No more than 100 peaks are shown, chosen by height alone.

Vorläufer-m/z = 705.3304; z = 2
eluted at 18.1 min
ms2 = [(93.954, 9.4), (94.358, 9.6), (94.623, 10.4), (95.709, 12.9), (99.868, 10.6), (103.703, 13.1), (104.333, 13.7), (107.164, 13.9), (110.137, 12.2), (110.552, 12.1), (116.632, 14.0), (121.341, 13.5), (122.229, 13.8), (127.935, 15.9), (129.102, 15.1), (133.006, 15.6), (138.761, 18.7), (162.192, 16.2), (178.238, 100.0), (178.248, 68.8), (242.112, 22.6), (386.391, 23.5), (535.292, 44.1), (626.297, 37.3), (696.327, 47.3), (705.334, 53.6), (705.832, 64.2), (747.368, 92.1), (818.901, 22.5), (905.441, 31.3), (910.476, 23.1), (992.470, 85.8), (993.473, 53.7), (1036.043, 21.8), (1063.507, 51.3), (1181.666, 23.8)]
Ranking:
* GTTSASGTPDKMEK [0.90]
Modifications: none | Molecular formula: C56H96N16O24S | Monoisotopic mass: 1408.6504 Da | Precursor error: -3.0 ppm | Matched intensity: 54% | Backbone bonds with an ion: 6 of 13 | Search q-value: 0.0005
Assignments: 129.102 [y1-H2O], 242.112 [b3-H2O], 535.292 [y4], 626.297 [y12²⁺], 696.327 [precursor-H2O²⁺], 705.334 [precursor²⁺], 705.832 [precursor²⁺ isotope], 747.368 [y6], 905.441 [y8], 992.470 [y9], 993.473 [y9 isotope], 1063.507 [y10]

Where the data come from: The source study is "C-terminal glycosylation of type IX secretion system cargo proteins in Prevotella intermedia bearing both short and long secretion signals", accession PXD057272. Source species: Prevotella intermedia ATCC 25611 = DSM 20706. Sample conditions: strain: ATCC 25611; medium: brain-heart infusion and tryptic soy broth with hemin, vitamin K and cysteine; time: 24 h growth. The protease used was trypsin. Fragmentation by HCD; spectra measured on Orbitrap Fusion Lumos.